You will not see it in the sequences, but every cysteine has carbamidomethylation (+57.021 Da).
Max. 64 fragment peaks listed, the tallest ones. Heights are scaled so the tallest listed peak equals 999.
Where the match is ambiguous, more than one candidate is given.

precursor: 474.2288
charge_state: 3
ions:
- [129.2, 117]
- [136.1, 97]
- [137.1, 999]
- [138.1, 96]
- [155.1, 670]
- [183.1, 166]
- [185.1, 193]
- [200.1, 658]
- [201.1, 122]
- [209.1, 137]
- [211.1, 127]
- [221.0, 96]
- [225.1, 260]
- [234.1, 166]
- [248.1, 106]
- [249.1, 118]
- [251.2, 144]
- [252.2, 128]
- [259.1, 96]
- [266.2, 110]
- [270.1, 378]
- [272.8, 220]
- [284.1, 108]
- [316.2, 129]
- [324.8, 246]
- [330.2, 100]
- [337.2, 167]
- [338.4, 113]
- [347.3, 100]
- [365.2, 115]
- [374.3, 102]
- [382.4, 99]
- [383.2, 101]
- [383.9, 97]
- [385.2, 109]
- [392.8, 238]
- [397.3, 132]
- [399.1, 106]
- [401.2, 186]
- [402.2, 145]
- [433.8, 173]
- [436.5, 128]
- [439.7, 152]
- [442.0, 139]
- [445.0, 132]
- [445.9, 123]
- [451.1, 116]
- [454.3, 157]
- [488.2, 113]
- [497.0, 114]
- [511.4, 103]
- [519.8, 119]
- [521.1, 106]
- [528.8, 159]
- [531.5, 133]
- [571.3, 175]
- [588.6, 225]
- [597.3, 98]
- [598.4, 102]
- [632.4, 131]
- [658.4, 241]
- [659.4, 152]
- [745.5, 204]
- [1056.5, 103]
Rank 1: NLHSSHSSGLMDK[Label:13C(6)15N(2)] 0.99
Formula: C51[13C]6H93N17[15N]2O21S
Calculated monoisotopic mass: 1419.6656 Da
Intensity explained: 43%
Protein: Kinesin-like protein KIF14 (KIF14, Q15058)
Residues: 1213-1225
Taxon: Homo sapiens
Stretches of unproven order: N1-L2, H6-S7
Assigned peaks: 137.1: y1-H2O; 155.1: y1; 183.1: b3²⁺; 200.1: a2; 211.1: b2-NH3; 270.1: y2; 337.2: a3; 365.2: b3; 382.4: b7²⁺; 383.2: y3-H2O; 401.2: y3; 442.0: y8²⁺; 454.3: b9²⁺; 528.8: y10²⁺; 571.3: y5; 597.3: y11²⁺; 658.4: y6; 1056.5: y10

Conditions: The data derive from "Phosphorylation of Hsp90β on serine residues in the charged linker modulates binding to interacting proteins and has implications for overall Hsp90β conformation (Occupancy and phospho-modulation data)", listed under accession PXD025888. Sample species: Homo sapiens. Mass spectrometer: Orbitrap Fusion. The fragment scans are low resolution (about ±0.5 m/z).